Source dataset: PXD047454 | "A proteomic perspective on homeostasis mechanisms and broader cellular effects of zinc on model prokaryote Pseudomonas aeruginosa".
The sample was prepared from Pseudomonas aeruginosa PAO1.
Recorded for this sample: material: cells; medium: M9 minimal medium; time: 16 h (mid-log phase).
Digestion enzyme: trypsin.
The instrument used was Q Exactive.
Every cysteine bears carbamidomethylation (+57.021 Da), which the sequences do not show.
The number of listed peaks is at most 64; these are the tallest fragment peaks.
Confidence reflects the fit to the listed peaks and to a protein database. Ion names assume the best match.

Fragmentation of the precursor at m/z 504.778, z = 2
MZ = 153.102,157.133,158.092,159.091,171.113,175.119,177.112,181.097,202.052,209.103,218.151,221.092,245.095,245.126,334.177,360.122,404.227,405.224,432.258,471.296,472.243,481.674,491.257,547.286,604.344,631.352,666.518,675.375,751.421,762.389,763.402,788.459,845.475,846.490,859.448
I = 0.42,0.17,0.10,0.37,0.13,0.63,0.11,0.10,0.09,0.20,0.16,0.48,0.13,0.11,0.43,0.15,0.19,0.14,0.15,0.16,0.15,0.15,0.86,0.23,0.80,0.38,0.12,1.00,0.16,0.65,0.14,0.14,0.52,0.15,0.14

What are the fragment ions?
- y1, 175.119
- y3, 404.227
- y4, 491.257
- y5, 604.344
- y6, 675.375
- y7, 788.459
- y8, 845.475
- b2, 221.092
- b3, 334.177
- y1-17, 158.092
- int GL, 171.113

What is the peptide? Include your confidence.
* YGLAISQTR	0.99

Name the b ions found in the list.
b2 and b3.

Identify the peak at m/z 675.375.
It is y6 at m/z 675.375: the last 6 residues (AISQTR), charge 1+.

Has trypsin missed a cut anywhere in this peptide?
Missed cleavages: none.